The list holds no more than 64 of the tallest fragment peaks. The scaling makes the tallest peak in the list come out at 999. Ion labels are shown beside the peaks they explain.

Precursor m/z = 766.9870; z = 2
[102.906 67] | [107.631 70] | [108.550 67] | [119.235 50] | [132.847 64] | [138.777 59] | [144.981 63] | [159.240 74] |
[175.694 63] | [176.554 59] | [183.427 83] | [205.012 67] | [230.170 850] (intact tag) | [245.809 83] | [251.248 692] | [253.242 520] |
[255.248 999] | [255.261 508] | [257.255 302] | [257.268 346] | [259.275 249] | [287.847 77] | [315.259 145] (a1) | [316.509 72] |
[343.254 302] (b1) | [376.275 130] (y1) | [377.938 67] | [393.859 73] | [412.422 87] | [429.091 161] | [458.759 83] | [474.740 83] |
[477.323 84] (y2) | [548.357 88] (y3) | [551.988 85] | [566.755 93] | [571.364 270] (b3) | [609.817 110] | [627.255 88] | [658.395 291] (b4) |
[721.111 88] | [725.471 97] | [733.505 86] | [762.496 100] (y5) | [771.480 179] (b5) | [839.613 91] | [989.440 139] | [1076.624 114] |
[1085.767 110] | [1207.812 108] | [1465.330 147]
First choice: (tmt)-IIDSILTATK(tmt), 99%
Monoisotopic mass: 1531.9591 Da
Protein match: Lactosylceramide alpha-2,3-sialyltransferase (A0A3Q2C959)
Species: Cyprinodon variegatus
Residues the ladder does not order: I2-D3, L6-T7

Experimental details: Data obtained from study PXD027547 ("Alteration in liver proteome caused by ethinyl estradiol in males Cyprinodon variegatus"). Taxonomy: Cyprinodon variegatus. Experimental condition: run type: fraction series; material: liver; sex: male; TMT mix: 5 ethinyl estradiol 100 ng/L pools and 5 solvent control (DMSO) pools; time: 7 days exposure. Enzyme used for proteolysis: trypsin. For these measurements the instrument was LTQ Orbitrap Elite.